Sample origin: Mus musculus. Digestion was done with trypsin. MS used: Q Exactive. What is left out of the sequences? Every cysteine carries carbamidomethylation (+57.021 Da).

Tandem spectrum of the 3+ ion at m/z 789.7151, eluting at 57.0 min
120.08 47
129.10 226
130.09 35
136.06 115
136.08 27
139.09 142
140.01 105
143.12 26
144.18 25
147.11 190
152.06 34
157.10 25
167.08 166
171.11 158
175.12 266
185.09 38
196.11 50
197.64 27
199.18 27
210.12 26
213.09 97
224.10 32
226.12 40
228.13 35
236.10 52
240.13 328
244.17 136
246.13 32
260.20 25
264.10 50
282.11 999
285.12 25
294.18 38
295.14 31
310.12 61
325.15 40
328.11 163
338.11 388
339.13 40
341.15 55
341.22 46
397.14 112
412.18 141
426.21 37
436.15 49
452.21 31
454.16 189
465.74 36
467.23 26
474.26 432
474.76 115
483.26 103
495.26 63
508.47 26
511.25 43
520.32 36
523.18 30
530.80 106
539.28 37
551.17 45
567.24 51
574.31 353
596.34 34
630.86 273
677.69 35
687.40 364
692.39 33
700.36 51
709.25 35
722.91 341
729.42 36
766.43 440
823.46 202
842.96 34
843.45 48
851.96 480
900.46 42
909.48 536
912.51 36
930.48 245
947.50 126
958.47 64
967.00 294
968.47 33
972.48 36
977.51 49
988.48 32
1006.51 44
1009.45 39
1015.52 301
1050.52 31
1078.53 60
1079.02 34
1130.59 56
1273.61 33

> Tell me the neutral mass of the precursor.
Neutral mass: 2366.123 Da; formula: (m/z − 1.00728) × 3.

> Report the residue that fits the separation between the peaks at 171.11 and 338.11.
The match is serine (S) with phosphorylation: gap 167.00, residue mass 167.00.

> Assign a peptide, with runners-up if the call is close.
LGS[+79.9663]PDDGNSALLSLPGYRPTTR
P(correct): 0.99
Alternative assignments: -

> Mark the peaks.
ion	m/z
y1	175.12
y4	474.26
y8	947.50
y9(2+)	530.80
y10(2+)	574.31
y11(2+)	630.86
y12(2+)	687.40
y13(2+)	722.91
y14(2+)	766.43
y15(2+)	823.46
y16(2+)	851.96
y17(2+)	909.48
y18(2+)	967.00
y19(2+)	1015.52
b2	171.11
b3	338.11
y8-NH3	930.48
y8-NH3(2+)	465.74
y10-NH3	1130.59
y16-H2O(2+)	842.96
y16-NH3(2+)	843.45
y17-H2O(2+)	900.46
y18-NH3(2+)	958.47
y19-H2O(2+)	1006.51
y21-H3PO4(2+)	1078.53
b3-H3PO4	240.13
b5-H3PO4	452.21
b6-H3PO4	567.24
b11-H3PO4	1009.45
a2	143.12
a3	310.12
PD-CO internal	185.09
PD internal	213.09
PDD internal	328.11
imm Y	136.08

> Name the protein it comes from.
Nuclear mitotic apparatus protein 1 (Numa1, E9Q7G0), residues 1842 to 1863.

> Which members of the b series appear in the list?
b2 and b3.

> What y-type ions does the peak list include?
y1, y4, y8, y9, y10, y11, y12, y13, y14, y15, y16, y17, y18 and y19.

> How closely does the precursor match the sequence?
By calculation the m/z is 789.7162, which means an error of -1.4 ppm.